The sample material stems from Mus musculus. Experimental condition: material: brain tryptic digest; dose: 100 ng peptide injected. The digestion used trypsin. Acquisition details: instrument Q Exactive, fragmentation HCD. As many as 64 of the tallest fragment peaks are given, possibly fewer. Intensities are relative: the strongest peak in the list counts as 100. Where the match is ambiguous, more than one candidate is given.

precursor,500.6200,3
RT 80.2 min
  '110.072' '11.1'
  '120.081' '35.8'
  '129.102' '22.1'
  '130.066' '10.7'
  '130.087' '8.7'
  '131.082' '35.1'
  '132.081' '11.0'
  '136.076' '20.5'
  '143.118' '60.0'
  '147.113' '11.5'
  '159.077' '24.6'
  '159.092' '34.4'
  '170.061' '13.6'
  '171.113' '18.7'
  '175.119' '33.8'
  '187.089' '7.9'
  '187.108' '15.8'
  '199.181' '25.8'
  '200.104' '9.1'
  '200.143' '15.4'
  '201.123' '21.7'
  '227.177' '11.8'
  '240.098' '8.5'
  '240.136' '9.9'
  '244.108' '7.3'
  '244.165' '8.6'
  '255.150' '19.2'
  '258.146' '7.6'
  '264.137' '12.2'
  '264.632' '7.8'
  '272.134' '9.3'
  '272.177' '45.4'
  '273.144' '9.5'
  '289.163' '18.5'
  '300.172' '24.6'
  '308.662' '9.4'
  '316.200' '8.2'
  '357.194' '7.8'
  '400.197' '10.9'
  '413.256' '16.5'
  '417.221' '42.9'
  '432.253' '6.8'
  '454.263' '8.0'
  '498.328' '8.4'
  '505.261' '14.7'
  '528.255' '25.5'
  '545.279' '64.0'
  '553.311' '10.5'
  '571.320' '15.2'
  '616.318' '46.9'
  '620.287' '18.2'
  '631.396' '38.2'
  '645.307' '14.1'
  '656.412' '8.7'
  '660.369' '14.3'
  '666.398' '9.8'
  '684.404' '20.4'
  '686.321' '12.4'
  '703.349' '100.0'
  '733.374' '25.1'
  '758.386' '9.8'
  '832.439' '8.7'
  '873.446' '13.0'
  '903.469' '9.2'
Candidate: WLLLTGISAQQNR (confidence 0.99)
PTMs: none | Chemical formula: C67H110N20O19 | Bonds covered: 9 of 12 | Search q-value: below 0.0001 | Observed mass: 1498.838 Da | Residues whose order the peaks leave open: W1-L2, L4-G6
Assigned peaks: TG-CO internal (131.082) | GI-CO internal (143.118) | TG internal (159.077) | immonium W (159.092) | GI internal (171.113) | y1 (175.119) | LL-CO internal (199.181) | AQ internal (200.104) | IS internal (201.123) | LL internal (227.177) | GIS-H2O internal (240.136) | GIS internal (258.146) | y4-NH3++ (264.632) | y2-NH3 (272.134) | a2 (272.177) | y4++ (273.144) | y2 (289.163) | b2 (300.172) | y5++ (308.662) | y3-NH3 (400.197) | b3 (413.256) | y3 (417.221) | y4-NH3 (528.255) | y4 (545.279) | y5 (616.318) | a6 (656.412) | b6-H2O (666.398) | b6 (684.404) | y6-NH3 (686.321) | y6 (703.349)